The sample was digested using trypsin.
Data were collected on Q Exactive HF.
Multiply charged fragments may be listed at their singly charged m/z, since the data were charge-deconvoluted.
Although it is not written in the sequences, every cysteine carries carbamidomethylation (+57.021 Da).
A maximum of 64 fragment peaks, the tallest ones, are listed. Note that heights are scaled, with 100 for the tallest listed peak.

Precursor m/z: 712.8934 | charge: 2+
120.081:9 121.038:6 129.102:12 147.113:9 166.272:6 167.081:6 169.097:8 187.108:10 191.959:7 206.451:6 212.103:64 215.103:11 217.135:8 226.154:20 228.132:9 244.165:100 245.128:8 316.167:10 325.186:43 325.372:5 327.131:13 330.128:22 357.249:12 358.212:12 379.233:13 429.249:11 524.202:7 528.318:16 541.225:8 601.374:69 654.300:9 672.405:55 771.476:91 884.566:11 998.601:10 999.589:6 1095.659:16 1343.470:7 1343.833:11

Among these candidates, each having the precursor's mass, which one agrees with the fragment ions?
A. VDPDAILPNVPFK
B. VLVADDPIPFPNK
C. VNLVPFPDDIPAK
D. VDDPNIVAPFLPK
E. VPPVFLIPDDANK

Choose D, VDDPNIVAPFLPK.

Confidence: 0.99
Ion assignments:
y1: 147.113
y2: 244.165
y3: 357.249
y5: 601.374
y6: 672.405
y7: 771.476
y8: 884.566
y9: 998.601
y10: 1095.659
b2: 215.103
b3: 330.128
b5: 541.225
b6: 654.300
y1-H2O: 129.102
y2-H2O: 226.154
b5-NH3: 524.202
a2: 187.108
int AP: 169.097
int PN: 212.103
int PF-CO: 217.135
int NI: 228.132
int PF: 245.128
int APF: 316.167
int PNI: 325.186
int DPN: 327.131
int PFL: 358.212
int APFL: 429.249
imm. F: 120.081